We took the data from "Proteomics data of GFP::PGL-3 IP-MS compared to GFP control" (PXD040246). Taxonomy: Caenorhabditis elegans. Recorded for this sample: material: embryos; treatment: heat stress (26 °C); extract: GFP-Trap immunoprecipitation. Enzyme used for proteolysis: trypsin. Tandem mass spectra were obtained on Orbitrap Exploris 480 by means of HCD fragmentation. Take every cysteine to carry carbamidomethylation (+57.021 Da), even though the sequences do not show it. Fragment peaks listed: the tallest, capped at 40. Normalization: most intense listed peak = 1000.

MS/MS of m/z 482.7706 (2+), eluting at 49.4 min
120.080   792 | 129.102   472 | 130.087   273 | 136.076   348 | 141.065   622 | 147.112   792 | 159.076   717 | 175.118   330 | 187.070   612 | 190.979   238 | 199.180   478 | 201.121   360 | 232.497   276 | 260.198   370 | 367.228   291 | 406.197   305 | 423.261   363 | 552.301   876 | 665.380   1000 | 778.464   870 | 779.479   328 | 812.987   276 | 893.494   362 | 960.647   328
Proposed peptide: ADLLEYLK [secure, 99%]
Modified residues: none
Error: -1.1 ppm
Explained intensity: 63%
Cleavages seen: 7 of 7
From protein: F-box domain-containing protein (CELE_DH11.2, Q19014)
Species: Caenorhabditis elegans
Precursor neutral mass: 963.527 Da
Order not shown by the fragments: none
Fragment annotation: 129.102 -> y1-H2O; 130.087 -> y1-NH3; 136.076 -> Imm-Y; 147.112 -> y1; 159.076 -> a2; 187.070 -> b2; 260.198 -> y2; 406.197 -> internal LEY; 423.261 -> y3; 552.301 -> y4; 665.380 -> y5; 778.464 -> y6; 893.494 -> y7